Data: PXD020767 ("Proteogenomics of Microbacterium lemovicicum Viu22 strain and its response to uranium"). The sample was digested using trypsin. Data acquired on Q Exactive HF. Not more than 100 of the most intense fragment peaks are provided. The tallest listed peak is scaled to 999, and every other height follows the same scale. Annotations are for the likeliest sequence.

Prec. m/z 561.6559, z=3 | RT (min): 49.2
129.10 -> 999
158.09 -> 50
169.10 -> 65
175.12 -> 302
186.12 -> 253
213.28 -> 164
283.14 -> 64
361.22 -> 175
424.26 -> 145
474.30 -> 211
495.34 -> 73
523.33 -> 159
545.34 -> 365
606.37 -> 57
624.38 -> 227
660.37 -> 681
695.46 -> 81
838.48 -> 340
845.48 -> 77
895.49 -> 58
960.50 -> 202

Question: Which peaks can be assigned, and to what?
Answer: y1 = 175.12 | y3 = 361.22 | y4 = 474.30 | y5 = 545.34 | y6 = 660.37 | y8 = 845.48 | y9 = 960.50 | b4 = 424.26 | b5 = 523.33 | b6 = 624.38 | b8 = 838.48 | b9 = 895.49 | y1-NH3 = 158.09 | b6-H2O = 606.37 | a5 = 495.34 | GK internal = 186.12

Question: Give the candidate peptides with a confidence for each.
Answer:
  RPGIVTVDGKDAISVR [0.99]

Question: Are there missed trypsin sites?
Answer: 1, on the C-terminal side of K10.

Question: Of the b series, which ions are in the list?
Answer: b4, b5, b6, b8 and b9.

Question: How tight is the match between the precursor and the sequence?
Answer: theoretical_mz=561.6564; error=-1.0 ppm.

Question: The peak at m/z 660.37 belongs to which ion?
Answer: The ion y6 gives the peak at m/z 660.37; it corresponds to the last 6 residues (DAISVR), charge 1+.